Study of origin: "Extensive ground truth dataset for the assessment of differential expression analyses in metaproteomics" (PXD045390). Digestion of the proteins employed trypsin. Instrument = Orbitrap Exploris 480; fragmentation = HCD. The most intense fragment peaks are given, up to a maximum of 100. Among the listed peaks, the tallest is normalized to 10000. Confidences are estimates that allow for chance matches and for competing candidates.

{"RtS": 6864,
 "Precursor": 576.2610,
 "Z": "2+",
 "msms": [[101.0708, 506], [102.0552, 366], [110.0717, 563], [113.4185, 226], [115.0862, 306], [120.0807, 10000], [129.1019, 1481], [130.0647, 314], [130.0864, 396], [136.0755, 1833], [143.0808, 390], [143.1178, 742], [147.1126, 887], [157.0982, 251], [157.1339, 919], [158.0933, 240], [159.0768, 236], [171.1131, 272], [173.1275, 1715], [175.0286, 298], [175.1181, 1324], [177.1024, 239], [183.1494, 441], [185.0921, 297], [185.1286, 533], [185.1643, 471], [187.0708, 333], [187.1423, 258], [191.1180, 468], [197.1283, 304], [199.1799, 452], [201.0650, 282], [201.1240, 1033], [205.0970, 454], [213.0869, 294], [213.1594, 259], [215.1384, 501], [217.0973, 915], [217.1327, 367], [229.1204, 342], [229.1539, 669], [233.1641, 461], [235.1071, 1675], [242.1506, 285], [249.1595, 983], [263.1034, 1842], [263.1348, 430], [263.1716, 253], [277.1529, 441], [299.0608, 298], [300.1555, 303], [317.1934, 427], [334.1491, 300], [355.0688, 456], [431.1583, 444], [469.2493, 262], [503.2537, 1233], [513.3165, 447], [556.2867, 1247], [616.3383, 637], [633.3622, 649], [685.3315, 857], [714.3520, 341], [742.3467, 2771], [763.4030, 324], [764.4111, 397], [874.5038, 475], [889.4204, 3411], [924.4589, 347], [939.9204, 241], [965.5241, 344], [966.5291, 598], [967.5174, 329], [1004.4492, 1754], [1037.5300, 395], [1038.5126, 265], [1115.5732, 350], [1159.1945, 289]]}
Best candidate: FDFGESFFR
Probability correct: 0.99
Calculated monoisotopic mass: 1150.5084 Da | Error: -0.8 ppm | Cleavages seen: 7 of 8 | Precursor neutral mass: 1150.507 Da
Labelled peaks: Imm-E at 102.0552; Imm-F at 120.0807; y1-17 at 158.0933; internal GE-28 at 159.0768; y1 at 175.1181; internal FG-28 at 177.1024; internal GE at 187.0708; internal FG at 205.0970; a2 at 235.1071; b2 at 263.1034; y3 at 469.2493; y4 at 556.2867; y5 at 685.3315; y6 at 742.3467; y7 at 889.4204; y8 at 1004.4492